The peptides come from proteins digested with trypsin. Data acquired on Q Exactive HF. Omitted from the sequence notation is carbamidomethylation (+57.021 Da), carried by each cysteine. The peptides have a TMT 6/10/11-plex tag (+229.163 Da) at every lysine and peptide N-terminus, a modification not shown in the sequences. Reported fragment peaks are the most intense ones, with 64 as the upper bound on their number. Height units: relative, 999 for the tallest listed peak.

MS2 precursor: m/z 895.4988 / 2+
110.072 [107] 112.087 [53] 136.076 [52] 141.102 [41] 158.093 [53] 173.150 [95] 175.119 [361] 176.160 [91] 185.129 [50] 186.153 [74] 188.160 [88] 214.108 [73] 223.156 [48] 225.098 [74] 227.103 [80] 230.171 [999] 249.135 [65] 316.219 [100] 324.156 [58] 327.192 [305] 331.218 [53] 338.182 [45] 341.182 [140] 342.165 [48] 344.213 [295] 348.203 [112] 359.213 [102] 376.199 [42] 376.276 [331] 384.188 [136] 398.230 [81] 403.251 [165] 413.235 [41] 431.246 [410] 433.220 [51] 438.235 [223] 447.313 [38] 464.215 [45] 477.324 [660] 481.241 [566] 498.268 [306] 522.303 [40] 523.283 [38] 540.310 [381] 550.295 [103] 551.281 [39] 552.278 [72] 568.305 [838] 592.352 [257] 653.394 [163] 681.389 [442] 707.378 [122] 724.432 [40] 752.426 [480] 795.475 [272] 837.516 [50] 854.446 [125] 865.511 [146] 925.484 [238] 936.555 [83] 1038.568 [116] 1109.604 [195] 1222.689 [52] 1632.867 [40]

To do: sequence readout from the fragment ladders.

The precursor m/z of 895.4988 at charge 2+ translates to a neutral mass of 1788.983 Da.

y ions, from the C-terminus, starting at water plus a proton (19.018):
y1 376.276: +357.258 = K(+229.16)
y2 477.324: +101.048 = T
y3 592.352: +115.028 = D
y4 707.378: +115.026 = D
y5 854.446: +147.068 = F
y6 925.484: +71.038 = A
y7 1038.568: +113.084 = L/I
y8 1109.604: +71.036 = A
y9 1222.689: +113.085 = L/I
From the last y ion to the whole peptide (MH+): 567.30 = a gap (residues unknown)

The b-ion series, read from the N-terminus, with a start of 1.007 (one proton):
b1 344.213: +343.206 = N with the terminal +229.16
b2 431.246: +87.033 = S
b3 568.305: +137.059 = H
b4 681.389: +113.084 = L/I
b5 752.426: +71.037 = A
b6 865.511: +113.085 = L/I
b7 936.555: +71.044 = A

The peptide NSHIAIAFDDTK is the match, with a theoretical mass of 1788.978 Da. Caveat: nothing in these steps tells L from I.

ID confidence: 0.99
Fragment ions:
110.072 imm(H)
185.129 int. IA
225.098 int. SH
230.171 whole tag
316.219 a1
338.182 int. SHI
344.213 b1
376.276 y1
403.251 a2
413.235 b2-H2O
431.246 b2
477.324 y2
540.310 a3
550.295 b3-H2O
551.281 b3-NH3
568.305 b3
592.352 y3
653.394 a4
681.389 b4
707.378 y4
724.432 a5
752.426 b5
837.516 a6
854.446 y5
865.511 b6
925.484 y6
936.555 b7
1038.568 y7
1109.604 y8
1222.689 y9